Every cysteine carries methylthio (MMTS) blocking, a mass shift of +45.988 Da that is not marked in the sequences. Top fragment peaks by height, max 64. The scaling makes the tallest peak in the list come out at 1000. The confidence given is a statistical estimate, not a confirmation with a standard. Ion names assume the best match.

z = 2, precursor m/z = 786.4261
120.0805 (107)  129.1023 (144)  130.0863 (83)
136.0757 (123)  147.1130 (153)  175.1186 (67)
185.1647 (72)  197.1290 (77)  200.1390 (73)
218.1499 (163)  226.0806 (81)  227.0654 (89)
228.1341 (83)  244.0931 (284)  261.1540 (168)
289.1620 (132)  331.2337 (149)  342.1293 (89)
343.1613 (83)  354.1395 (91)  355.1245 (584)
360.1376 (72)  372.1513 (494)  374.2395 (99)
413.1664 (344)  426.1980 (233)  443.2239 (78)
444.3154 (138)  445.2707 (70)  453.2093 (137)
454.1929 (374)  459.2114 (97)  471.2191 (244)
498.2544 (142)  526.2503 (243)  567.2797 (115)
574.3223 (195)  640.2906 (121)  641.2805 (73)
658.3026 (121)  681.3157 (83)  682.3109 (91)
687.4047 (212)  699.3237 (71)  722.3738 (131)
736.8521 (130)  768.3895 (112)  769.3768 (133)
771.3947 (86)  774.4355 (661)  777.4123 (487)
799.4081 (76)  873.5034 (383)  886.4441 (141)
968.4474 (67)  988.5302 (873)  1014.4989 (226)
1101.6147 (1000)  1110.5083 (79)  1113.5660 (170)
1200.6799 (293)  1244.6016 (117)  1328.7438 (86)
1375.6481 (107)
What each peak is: y1 at 147.1130, y2 at 218.1499, y3 at 331.2337, y4 at 444.3154, y7 at 687.4047, y8 at 774.4355, y9 at 873.5034, y10 at 988.5302, y11 at 1101.6147, y12 at 1200.6799, y13 at 1328.7438, b2 at 244.0931, b3 at 372.1513, b4 at 471.2191, b6 at 699.3237, y1-H2O at 129.1023, y1-NH3 at 130.0863, y2-H2O at 200.1390, b2-H2O at 226.0806, b2-NH3 at 227.0654, b3-H2O at 354.1395, b3-NH3 at 355.1245, b4-H2O at 453.2093, b4-NH3 at 454.1929, b5-NH3 at 567.2797, b6-H2O at 681.3157, b6-NH3 at 682.3109, b11-H2O at 1110.5083, a4 at 443.2239, precursor-H2O++ at 777.4123, int(QV) at 228.1341, int(DQV) at 343.1613
Candidate: QDQVLDVSGADILAK
Match confidence: 90%
Modifications: none
Calculated mass: 1570.8203 Da
Matched intensity: 66%
Bond coverage: 11 of 14
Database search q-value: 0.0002
Taxon: Rattus norvegicus
Precursor neutral mass: 1570.838 Da

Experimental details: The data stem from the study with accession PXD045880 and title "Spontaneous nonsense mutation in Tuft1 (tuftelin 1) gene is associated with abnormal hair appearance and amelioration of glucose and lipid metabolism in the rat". Sample source (organism): Rattus norvegicus. Sample conditions: strain: BXH6 recombinant inbred; material: liver; genotype: wild type. Protein digestion was performed with trypsin. Measured on Orbitrap Exploris 480 (HCD).